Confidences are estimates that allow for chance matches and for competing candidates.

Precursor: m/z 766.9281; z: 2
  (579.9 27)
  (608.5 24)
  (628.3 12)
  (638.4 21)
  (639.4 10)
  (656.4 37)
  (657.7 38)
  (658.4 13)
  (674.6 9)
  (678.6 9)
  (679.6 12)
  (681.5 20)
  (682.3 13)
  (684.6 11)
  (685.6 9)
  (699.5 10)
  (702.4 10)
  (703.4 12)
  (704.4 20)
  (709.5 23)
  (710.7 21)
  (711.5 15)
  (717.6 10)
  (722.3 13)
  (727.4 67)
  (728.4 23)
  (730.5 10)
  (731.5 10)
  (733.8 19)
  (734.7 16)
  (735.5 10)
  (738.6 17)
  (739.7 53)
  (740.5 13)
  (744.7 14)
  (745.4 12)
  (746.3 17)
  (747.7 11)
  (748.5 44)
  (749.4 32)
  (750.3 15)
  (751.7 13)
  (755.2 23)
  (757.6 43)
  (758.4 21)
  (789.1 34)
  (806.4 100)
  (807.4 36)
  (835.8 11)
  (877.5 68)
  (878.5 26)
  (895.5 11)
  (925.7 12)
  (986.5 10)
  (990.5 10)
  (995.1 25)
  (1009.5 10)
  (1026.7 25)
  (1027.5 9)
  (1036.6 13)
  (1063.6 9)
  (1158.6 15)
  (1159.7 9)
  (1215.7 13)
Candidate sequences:
1. AFVGPALAPAPAPEPK 99%
Modifications: none
Matched intensity: 42%
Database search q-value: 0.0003
Measured neutral mass: 1531.842 Da
Specificity: one end was not made by the enzyme
Peak annotations:
y12(2+)	579.9
y13(2+)	608.5
y6 or b7-H2O	638.4
b7	656.4
y7 or b8-H2O	709.5
b8	727.4
b8 iso1	728.4
precursor-H2O(2+)	757.6
y8	806.4
y8 iso1	807.4
y9	877.5
y9 iso1	878.5
b10	895.5
y10	990.5
b12	1063.6
y12	1158.6
y12 iso1	1159.7
y13	1215.7

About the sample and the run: Recorded for this sample: run type: standard; material: synthetic tryptic peptide pool. Spectra were recorded on Orbitrap Fusion ETD using CID fragmentation. Fragment masses are of low resolution, good to about 0.5 m/z. The peptides are synthetic standards.